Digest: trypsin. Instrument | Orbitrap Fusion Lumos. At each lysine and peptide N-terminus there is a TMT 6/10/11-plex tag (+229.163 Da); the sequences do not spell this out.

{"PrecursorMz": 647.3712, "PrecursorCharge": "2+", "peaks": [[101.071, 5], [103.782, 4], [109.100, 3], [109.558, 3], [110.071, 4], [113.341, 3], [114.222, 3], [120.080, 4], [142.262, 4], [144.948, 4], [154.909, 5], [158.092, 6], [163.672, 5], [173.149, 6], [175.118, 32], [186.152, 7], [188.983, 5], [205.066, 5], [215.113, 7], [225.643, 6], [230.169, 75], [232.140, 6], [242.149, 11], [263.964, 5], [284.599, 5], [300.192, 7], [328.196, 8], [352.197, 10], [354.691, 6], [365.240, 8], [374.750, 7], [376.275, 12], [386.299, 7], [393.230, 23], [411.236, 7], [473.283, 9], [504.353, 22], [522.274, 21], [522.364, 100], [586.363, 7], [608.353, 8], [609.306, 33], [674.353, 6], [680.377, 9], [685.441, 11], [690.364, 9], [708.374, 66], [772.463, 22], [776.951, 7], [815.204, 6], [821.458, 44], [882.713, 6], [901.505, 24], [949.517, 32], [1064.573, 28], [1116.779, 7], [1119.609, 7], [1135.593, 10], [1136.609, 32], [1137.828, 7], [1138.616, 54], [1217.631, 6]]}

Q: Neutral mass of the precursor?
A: By the relation M = (m/z − 1.00728) × 2, M is 1292.728 Da.

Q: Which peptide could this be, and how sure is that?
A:
1. YESVLQLGR (99%)

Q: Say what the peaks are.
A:
- immonium Q, 101.07
- y1-17, 158.09
- y1, 175.12
- y2-17, 215.11
- intact tag, 230.17
- y2, 232.14
- internal LQ, 242.15
- internal SVL, 300.19
- y3-17, 328.20
- a1, 365.24
- b1, 393.23
- y4, 473.28
- b2, 522.27
- y5, 586.36
- b3, 609.31
- a4, 680.38
- y6, 685.44
- b4-18, 690.36
- b4, 708.37
- y7, 772.46
- b5, 821.46
- y8, 901.51
- b6, 949.52
- b8, 1119.61

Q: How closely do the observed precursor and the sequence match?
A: The calculated m/z is 647.3718, so the error is -1.0 ppm.

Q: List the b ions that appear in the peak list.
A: b1, b2, b3, b4, b5, b6 and b8.

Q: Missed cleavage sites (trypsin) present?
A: None.

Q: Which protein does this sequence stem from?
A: ADP ribosylation factor interacting protein 2 (ARFIP2, A0A8P0T372), residues 172 to 180; the same sequence is also encoded elsewhere (other genes: 2).